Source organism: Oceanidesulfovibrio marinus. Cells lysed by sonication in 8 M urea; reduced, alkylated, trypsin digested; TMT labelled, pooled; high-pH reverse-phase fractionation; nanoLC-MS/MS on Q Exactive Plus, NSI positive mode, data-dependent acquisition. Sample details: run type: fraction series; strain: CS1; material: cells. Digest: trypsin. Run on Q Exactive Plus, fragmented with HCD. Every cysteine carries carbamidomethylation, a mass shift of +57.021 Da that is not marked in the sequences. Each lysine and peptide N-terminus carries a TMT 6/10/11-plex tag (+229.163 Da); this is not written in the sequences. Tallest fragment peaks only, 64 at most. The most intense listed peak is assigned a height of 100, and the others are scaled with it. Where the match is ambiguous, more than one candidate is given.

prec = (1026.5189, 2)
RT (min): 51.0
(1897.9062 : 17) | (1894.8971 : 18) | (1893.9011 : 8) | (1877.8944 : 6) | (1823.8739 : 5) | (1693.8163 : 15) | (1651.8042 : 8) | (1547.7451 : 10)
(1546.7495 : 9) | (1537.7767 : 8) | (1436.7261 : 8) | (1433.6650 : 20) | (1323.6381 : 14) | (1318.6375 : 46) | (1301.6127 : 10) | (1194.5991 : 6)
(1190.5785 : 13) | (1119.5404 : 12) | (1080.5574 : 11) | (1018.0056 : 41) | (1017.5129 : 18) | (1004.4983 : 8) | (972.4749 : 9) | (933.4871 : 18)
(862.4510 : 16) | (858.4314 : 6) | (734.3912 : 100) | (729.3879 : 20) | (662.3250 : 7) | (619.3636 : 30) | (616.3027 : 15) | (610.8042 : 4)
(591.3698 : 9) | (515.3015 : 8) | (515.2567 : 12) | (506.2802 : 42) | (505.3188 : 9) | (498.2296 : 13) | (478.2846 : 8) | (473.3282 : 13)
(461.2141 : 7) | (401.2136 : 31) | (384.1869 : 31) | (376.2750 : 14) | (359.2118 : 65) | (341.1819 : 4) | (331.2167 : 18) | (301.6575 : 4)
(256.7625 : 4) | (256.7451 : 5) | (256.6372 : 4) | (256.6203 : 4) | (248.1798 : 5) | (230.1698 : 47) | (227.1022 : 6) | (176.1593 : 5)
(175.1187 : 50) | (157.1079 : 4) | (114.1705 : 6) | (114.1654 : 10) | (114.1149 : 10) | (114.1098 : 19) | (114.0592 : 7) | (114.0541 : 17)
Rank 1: EFIDQAFNEITNPER
Reliability: 99%
Modifications: only the fixed ones
Error: +3.4 ppm
Bonds covered: 13 of 14
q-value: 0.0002
Organism: Oceanidesulfovibrio marinus
Explained peaks: [(157.1079, "y1-H2O"), (175.1187, "y1"), (227.1022, "internal PE"), (230.1698, "intact tag"), (331.2167, "a1"), (359.2118, "b1"), (384.1869, "y3-NH3"), (401.2136, "y3"), (461.2141, "internal QAFN"), (478.2846, "a2"), (498.2296, "y4-NH3"), (506.2802, "b2"), (515.2567, "y4"), (591.3698, "a3"), (616.3027, "y5"), (619.3636, "b3"), (729.3879, "y6"), (734.3912, "b4"), (858.4314, "y7"), (862.4510, "b5"), (933.4871, "b6"), (972.4749, "y8"), (1017.5129, "precursor-H2O 2+"), (1018.0056, "precursor-NH3 2+"), (1080.5574, "b7"), (1119.5404, "y9"), (1190.5785, "y10"), (1194.5991, "b8"), (1301.6127, "y11-NH3"), (1318.6375, "y11"), (1323.6381, "b9"), (1433.6650, "y12"), (1436.7261, "b10"), (1537.7767, "b11"), (1546.7495, "y13"), (1547.7451, "y13 isotope"), (1651.8042, "b12"), (1693.8163, "y14"), (1877.8944, "b14")]